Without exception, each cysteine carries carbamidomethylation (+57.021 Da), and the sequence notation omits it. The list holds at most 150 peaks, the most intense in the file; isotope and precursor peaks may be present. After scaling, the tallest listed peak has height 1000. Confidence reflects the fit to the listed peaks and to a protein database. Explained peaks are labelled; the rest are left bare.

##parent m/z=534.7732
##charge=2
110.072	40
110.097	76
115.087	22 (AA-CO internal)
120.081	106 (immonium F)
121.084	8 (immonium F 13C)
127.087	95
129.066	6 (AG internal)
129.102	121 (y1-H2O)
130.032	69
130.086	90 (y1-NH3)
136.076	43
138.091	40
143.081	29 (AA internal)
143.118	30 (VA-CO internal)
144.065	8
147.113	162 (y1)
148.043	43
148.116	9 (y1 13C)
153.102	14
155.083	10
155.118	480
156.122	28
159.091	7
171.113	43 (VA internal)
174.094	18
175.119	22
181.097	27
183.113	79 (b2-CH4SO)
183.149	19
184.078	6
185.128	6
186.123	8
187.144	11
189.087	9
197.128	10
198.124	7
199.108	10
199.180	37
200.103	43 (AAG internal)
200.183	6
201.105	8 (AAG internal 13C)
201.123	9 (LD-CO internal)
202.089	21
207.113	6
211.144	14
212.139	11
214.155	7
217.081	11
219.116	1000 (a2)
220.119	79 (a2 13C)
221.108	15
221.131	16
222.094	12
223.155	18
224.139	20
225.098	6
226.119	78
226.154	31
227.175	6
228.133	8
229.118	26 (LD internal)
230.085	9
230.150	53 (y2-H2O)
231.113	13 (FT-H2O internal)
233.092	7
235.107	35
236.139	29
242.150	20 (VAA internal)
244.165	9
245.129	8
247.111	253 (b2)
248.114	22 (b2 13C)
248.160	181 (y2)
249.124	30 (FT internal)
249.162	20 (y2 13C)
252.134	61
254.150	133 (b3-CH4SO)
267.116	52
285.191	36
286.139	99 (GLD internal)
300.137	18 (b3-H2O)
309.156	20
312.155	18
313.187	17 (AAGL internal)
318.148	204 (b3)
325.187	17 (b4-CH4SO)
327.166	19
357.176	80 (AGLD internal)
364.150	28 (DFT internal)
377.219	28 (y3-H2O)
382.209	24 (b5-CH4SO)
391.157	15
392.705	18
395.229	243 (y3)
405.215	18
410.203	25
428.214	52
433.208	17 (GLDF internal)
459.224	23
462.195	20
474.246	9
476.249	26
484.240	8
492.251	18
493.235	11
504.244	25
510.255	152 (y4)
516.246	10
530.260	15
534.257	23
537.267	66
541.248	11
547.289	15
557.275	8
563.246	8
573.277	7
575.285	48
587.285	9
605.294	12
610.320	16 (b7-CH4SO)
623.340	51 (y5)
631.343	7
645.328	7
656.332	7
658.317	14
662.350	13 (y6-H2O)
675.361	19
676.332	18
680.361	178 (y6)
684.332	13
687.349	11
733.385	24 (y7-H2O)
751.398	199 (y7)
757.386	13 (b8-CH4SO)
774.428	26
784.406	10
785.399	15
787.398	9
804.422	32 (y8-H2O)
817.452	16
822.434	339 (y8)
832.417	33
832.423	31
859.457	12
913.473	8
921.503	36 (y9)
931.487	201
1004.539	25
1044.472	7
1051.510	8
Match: M[Oxidation]VAAGLDFTK, 99%
PTMs: oxidation on M1; Elemental formula: C47H77N11O15S; Calculated monoisotopic mass: 1067.5321 Da; Mass error: -0.3 ppm; Backbone bonds with an ion: 9 of 9; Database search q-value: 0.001; Stretches of unproven order: none

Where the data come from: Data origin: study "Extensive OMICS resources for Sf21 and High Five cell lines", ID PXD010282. Organisms in this study: Spodoptera frugiperda and Trichoplusia ni. Proteolysis was carried out with trypsin. Fragment peaks have been charge-reduced to 1+ wherever their charge could be determined.